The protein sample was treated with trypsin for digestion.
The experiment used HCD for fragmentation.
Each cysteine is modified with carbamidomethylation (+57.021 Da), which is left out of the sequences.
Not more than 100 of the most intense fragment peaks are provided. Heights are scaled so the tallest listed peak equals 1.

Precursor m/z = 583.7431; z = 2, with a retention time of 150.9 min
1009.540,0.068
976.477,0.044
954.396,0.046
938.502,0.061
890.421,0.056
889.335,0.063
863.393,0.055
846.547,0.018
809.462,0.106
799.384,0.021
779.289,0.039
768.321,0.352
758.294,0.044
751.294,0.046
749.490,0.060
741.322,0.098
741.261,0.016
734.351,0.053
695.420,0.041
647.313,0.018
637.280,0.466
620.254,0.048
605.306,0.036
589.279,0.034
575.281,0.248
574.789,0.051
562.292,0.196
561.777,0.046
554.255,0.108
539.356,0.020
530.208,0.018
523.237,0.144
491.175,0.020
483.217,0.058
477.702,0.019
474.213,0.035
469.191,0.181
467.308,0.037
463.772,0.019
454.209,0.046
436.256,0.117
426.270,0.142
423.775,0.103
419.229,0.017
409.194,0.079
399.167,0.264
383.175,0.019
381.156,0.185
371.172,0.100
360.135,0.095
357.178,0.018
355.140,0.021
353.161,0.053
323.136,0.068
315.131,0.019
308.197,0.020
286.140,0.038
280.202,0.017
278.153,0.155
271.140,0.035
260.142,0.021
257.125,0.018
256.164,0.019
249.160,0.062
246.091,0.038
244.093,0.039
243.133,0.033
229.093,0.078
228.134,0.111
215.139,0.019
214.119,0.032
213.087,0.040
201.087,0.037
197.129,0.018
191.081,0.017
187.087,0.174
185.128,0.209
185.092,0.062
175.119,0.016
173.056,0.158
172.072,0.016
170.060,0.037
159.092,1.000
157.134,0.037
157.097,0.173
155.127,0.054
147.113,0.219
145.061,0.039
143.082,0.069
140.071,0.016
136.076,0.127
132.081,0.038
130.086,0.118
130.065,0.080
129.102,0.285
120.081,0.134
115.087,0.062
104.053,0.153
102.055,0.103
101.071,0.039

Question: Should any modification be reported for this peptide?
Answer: Yes, specifically cyclisation to pyroglutamate on the N-terminus.

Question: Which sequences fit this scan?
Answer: [-17.0265]-QTWMNNMMK [0.99]

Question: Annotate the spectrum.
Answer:
101.071 → Q immonium
104.053 → M immonium
129.102 → y1-H2O
130.086 → y1-NH3
147.113 → y1
159.092 → W immonium
185.092 → a2
213.087 → b2
229.093 → internal-NN
246.091 → internal-MN
260.142 → y2-H2O
278.153 → y2
360.135 → internal-MNN
371.172 → a3
381.156 → b3-H2O
399.167 → b3
409.194 → y3
469.191 → y7-NH3++
477.702 → y7++
491.175 → internal-MNNM
523.237 → y4
530.208 → b4
620.254 → y5-NH3
637.280 → y5
741.261 → b6-NH3
751.294 → y6-NH3
758.294 → b6
768.321 → y6
889.335 → b7
954.396 → y7